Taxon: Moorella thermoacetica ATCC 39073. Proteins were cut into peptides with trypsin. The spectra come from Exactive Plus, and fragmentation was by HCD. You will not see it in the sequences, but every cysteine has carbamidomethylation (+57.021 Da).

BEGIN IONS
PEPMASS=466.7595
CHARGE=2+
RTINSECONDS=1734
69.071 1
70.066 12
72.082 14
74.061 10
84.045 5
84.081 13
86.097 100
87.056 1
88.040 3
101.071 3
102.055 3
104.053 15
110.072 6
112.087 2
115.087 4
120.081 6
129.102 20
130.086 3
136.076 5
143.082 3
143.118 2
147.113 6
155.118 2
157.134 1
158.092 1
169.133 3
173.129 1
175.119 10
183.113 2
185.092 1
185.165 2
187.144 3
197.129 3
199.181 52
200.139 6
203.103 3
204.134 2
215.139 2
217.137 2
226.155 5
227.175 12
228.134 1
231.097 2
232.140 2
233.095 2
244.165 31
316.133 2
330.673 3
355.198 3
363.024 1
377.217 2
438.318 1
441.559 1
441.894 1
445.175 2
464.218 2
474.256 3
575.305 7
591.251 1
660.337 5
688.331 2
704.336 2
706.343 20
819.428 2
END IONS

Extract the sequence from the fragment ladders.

Precursor neutral mass is 931.504 Da (m/z 466.7595, charge state 2+).

Take water plus a proton (19.018) as the start and read the y series from the C-terminus:
y1 147.113: +128.095 = K
y2 244.165: +97.052 = P
y4 474.256: +230.091 = a gap, perhaps E + T, or M + V
y5 575.305: +101.049 = T
y6 706.343: +131.038 = M
y7 819.428: +113.085 = L/I
Last y -> MH+ (whole peptide): 113.08 = L/I

What the steps support is LLMT[gap 230.091]PK; they leave the rest open. I and L are not distinguished.

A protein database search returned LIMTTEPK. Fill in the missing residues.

- TE: calculated 230.090, observed 230.091
Calculated mass 931.505 Da; observed 931.504 Da.

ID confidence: high
Explained peaks:
70.066: Imm-P
74.061: Imm-T
84.045: Imm-E-H2O
84.081: Imm-K-NH3
86.097: Imm-L/I
102.055: Imm-E
104.053: Imm-M
129.102: y1-H2O
130.086: y1-NH3
147.113: y1
185.092: TT-H2O internal
199.181: a2
203.103: TT internal
226.155: y2-H2O
227.175: b2
231.097: TE internal
233.095: MT internal
244.165: y2
355.198: y3-H2O
474.256: y4
575.305: y5
688.331: y6-H2O
706.343: y6
819.428: y7